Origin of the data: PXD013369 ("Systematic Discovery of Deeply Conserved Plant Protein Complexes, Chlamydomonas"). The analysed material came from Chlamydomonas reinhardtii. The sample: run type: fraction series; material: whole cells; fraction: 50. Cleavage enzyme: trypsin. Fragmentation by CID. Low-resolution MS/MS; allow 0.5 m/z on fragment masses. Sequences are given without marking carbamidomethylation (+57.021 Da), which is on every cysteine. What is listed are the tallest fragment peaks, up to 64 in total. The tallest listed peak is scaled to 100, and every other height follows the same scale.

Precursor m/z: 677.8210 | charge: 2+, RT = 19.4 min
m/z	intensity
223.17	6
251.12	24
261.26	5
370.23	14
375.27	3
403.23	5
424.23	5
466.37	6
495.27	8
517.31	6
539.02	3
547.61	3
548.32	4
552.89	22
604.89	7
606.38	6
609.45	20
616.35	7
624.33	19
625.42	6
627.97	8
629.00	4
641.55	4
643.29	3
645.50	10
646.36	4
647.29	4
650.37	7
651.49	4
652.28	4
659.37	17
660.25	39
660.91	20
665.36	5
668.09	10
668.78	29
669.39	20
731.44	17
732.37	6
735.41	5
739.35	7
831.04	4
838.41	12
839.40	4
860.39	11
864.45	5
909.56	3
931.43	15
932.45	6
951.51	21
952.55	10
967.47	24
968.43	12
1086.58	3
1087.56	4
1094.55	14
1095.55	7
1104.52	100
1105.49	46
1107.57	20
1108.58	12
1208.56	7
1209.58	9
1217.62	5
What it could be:
1. HLHEVDEAYNK (confident)
PTMs: none | Monoisotopic mass: 1353.6313 Da | Mass error: -2.9 ppm | Protein: Fe-assimilating protein 1 (h43, Q9LD42) | Taxon: Chlamydomonas reinhardtii | Termini: one end was not made by the enzyme | Order not fixed by the main ion series: none
Labelled peaks: 1104.52 [y9]; 1105.49 [y9 isotope]; 668.78 [p-H2O 2+]; 967.47 [y8]; 251.12 [b2]; 552.89 [y9 2+]; 609.45 [y10 2+]; 624.33 [y5]; 731.44 [b6]; 931.43 [b8]; 370.23 [b3-H2O]; 1094.55 [b9]; 838.41 [y7]; 968.43 [y8 isotope]; 860.39 [b7]; 495.27 [y4]; 616.35 [b5]; 739.35 [y6]; 1208.56 [b10]; 1095.55 [b9 isotope]; 223.17 [a2]; 606.38 [y5-H2O]; 932.45 [b8 isotope]; 517.31 [b4]; 625.42 [y5 isotope]; 732.37 [b6 isotope]; 424.23 [y3]; 1217.62 [y10]; 261.26 [y2]; 1087.56 [y9-NH3]; 839.40 [y7 isotope]; 1086.58 [y9-H2O]